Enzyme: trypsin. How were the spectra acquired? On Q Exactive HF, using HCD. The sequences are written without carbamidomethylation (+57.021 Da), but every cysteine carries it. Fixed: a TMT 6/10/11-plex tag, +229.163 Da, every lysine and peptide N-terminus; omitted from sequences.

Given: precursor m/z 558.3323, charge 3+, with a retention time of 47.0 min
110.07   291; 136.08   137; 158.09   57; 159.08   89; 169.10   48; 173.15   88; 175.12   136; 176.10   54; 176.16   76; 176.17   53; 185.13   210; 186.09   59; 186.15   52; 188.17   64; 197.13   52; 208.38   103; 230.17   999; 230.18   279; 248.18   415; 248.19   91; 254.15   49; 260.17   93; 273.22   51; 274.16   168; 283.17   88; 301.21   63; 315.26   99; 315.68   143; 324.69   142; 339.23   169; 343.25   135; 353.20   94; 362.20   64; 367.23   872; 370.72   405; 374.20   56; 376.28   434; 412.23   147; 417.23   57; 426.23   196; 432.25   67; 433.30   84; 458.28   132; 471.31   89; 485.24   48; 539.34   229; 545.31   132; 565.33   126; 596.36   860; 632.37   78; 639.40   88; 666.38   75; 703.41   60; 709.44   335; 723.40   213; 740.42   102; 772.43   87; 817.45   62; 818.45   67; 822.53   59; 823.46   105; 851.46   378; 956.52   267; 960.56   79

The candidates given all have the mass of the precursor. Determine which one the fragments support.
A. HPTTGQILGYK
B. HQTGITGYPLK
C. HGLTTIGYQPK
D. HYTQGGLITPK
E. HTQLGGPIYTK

HPTTGQILGYK, labeled A.

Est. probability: 99%
Fragment annotation: H immonium (110.07), Y immonium (136.08), internal GQ-CO (158.09), internal TG (159.08), internal GQ (186.09), whole tag (230.17), b3-H2O++ (274.16), b3++ (283.17), b4-H2O++ (324.69), a1 (339.23), b5-H2O++ (353.20), b5++ (362.20), b1 (367.23), y1 (376.28), b6-H2O++ (417.23), b6++ (426.23), internal PTTGQ (485.24), y2 (539.34), b3 (565.33), y3 (596.36), b4 (666.38), y4 (709.44), b5 (723.40), y5 (822.53), a6 (823.46), b6 (851.46)